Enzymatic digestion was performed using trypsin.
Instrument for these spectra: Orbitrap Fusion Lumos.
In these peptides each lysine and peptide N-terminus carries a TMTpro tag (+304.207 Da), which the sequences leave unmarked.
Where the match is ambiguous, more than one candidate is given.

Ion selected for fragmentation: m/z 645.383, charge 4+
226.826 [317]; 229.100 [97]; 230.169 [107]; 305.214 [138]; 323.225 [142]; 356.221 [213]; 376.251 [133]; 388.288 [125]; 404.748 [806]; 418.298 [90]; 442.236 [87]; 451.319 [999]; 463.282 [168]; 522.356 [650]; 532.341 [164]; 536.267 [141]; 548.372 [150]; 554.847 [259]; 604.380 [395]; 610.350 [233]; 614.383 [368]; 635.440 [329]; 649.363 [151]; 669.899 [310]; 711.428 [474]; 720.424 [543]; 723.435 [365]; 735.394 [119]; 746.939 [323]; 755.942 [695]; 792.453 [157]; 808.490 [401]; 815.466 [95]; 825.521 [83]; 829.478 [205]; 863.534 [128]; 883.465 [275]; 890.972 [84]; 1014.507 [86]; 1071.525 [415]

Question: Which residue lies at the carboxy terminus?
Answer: It is lysine (K).

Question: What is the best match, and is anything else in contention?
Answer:
  LKEEVMTAFIPPYK, very high, 99%

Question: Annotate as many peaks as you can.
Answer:
y1 +K: 451.319
y2 +Y: 614.383
y3^2 +P: 356.221
y4 +P: 808.490
y4^2: 404.748
b1 +L: 418.298
b4^2 +KEE: 554.847
b5^2 +V: 604.380
b6^2 +M: 669.899
b7^2 +T: 720.424
b8^2 +A: 755.942
b9^2 +F: 829.478
b8-H2O^2: 746.939
tag ion: 305.214

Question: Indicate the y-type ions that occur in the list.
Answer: y1, y2, y3 and y4.

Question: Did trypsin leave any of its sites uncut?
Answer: The enzyme failed to cut after K2, giving a count of 1.